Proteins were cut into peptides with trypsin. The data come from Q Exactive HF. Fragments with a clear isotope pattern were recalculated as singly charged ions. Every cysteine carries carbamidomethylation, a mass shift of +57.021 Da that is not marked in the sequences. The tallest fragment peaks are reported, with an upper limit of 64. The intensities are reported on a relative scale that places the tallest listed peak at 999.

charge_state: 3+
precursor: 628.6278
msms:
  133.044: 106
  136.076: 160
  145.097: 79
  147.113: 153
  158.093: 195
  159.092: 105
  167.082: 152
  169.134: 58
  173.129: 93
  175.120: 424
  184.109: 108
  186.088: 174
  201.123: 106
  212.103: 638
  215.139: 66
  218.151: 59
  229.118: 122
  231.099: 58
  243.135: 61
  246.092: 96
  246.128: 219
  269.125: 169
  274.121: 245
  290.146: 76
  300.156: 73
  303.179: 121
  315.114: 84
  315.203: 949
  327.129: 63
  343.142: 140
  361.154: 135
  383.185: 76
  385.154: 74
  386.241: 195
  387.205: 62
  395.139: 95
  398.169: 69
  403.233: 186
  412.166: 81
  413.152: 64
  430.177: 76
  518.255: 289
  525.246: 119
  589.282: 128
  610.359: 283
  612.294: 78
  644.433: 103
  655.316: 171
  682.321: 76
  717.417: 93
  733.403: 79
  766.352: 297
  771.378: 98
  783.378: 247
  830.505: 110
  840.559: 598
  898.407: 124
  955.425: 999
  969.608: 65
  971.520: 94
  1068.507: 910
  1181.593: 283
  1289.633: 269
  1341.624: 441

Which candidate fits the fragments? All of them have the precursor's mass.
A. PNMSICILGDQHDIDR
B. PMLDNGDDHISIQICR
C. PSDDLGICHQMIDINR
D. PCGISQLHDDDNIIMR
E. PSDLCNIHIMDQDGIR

PNMSICILGDQHDIDR (A). Matching the b and y ions to the spectrum gives 15 for A, 1 for B, 1 for C, 2 for D and 1 for E.

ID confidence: 99%
Peak labels: [(133.044, "imm(C(cam))"), (158.093, "y1-NH3"), (173.129, "internal-SI-CO"), (175.120, "y1"), (184.109, "a2"), (201.123, "internal-SI"), (212.103, "b2"), (229.118, "internal-DI"), (246.092, "internal-NM"), (246.128, "internal-IC-CO"), (274.121, "internal-IC"), (290.146, "y2"), (343.142, "b3"), (361.154, "internal-SIC"), (383.185, "y6-H2O^2+"), (387.205, "internal-ICI"), (403.233, "y3"), (412.166, "b4-H2O"), (413.152, "b4-NH3"), (430.177, "b4"), (518.255, "y4"), (525.246, "b5-H2O"), (655.316, "y5"), (766.352, "y6-NH3"), (771.378, "y13^2+"), (783.378, "y6"), (898.407, "y7"), (955.425, "y8"), (1068.507, "y9"), (1181.593, "y10"), (1341.624, "y11")]